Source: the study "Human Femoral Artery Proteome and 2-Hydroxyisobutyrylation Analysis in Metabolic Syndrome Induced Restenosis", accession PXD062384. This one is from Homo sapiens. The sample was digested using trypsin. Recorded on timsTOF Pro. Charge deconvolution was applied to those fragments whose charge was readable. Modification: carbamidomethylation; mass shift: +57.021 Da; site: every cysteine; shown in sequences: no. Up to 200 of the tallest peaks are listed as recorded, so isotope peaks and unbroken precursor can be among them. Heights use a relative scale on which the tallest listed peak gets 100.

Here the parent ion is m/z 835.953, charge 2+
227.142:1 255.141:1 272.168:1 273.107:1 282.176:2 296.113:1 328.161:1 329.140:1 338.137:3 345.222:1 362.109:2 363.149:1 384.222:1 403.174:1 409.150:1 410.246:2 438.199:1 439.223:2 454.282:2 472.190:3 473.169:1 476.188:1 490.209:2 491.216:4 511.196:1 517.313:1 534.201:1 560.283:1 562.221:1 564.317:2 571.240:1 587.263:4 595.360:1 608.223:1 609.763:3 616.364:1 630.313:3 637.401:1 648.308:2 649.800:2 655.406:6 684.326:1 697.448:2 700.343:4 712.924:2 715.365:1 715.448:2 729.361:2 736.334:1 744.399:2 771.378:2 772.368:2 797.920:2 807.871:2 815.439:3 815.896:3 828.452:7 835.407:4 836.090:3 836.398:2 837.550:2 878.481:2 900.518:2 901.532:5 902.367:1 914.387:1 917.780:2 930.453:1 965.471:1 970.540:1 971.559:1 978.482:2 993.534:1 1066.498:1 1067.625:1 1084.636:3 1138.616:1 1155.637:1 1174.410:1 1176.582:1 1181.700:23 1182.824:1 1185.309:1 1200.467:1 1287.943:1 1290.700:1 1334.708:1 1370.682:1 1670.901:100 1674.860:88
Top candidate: SCNKPIAGQVVTALGR
Reliability: 90%
Other possibilities: none
Modified residues: only the fixed ones
Molecular formula: C70H123N23O22S
Calculated mass: 1669.8934 Da
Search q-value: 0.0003
From protein: Transforming growth factor beta-1-induced transcript 1 protein (TGFB1I1, O43294)
Observed mass: 1669.891 Da
Annotated peaks:
p	1670.901
y12	1181.700
y13^2	655.406
b5	587.263
b6	700.343
b4-18	472.190
y11	1084.636
b7	771.378
b4	490.209
b3	362.109
y9	900.518
y7-18	697.448
y7	715.448
y6	616.364
y10	971.559
y3	345.222
y5	517.313
y11-17	1067.625